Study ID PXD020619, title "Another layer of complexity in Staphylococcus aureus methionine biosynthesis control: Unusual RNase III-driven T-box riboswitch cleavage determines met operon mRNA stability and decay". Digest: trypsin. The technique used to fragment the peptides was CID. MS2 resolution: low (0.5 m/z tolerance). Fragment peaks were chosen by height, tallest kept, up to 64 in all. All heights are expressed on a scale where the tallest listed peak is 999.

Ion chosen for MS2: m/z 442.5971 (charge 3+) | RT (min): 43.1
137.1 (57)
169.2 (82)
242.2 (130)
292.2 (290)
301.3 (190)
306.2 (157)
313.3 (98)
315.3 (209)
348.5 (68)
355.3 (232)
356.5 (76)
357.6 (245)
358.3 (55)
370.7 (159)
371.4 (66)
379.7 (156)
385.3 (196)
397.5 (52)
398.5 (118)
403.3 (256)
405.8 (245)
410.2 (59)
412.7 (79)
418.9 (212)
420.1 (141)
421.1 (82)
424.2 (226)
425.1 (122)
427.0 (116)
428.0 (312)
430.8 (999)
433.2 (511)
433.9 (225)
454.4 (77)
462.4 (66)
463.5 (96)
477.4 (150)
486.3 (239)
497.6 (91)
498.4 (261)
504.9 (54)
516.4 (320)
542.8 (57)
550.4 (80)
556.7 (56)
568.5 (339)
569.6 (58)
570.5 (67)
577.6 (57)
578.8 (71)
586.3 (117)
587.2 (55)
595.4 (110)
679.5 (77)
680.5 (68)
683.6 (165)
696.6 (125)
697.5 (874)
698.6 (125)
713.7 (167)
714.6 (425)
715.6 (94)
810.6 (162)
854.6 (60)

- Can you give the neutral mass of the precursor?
  A neutral mass of 1324.769 Da follows from (m/z − 1.00728) × 3.

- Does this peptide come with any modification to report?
  Yes, a heavy SILAC label on K1 and a heavy SILAC label on K11.

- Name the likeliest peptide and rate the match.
  K[Label:13C(6)15N(2)]EHIIENVISK[Label:13C(6)15N(2)] (99%)

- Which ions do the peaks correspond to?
  242.2 [y2] | 315.3 [b5²⁺] | 355.3 [y3] | 379.7 [b6²⁺] | 385.3 [b3-H2O] | 403.3 [b3] | 405.8 [y7²⁺] | 428.0 [b7-H2O²⁺] | 454.4 [y4] | 462.4 [y8²⁺] | 477.4 [b8-H2O²⁺] | 486.3 [b8²⁺] | 498.4 [b4-H2O] | 516.4 [b4] | 550.4 [y5-H2O] | 568.5 [y5] | 569.6 [y5 iso1] | 577.6 [b10-H2O²⁺] | 595.4 [y10²⁺] | 679.5 [y6-H2O] | 697.5 [y6] | 698.6 [y6 iso1] | 810.6 [y7] | 854.6 [b7-H2O]

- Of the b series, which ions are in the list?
  b3, b4, b5, b6 and b8.

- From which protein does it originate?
  Uncharacterized protein (NWMN_0717, A0A0H3KF48), residues 10 to 20.

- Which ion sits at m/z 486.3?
  It is b8²⁺ at m/z 486.3: the first 8 residues (KEHIIENV), charge 2+.

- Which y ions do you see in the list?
  y2, y3, y4, y5, y6, y7, y8 and y10.